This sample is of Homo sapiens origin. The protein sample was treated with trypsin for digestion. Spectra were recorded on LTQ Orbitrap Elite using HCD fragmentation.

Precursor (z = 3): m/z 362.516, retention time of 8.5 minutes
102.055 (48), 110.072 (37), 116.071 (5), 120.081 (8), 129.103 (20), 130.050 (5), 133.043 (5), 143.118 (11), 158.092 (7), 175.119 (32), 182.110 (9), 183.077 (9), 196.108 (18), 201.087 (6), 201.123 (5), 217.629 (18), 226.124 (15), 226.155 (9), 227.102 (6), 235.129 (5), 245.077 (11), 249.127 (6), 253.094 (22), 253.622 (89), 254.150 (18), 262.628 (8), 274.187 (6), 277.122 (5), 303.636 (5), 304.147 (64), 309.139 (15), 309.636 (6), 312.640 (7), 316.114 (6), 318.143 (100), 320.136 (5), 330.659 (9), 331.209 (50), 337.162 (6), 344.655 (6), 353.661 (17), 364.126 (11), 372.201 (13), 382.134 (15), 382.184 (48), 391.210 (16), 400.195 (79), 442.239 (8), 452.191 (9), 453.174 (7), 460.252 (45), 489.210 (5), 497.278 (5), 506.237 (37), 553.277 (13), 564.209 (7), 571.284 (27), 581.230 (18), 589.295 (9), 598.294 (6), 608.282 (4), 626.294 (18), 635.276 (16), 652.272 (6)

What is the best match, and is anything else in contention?
ERGGPEEGVR (prob. 99%)

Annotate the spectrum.
a1+ (102.055), y1-NH3+ (158.092), y1+ (175.119), b5++ (249.127), y2+ (274.187), internal-EEG (316.114), y3+ (331.209), a4+ (372.201), b4-H2O+ (382.184), b4+ (400.195), y4-H2O+ (442.239), y4+ (460.252), y5-H2O+ (571.284), y5+ (589.295), a6+ (598.294), b6-H2O+ (608.282), b6+ (626.294)

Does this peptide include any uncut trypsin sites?
1 in total, after R2.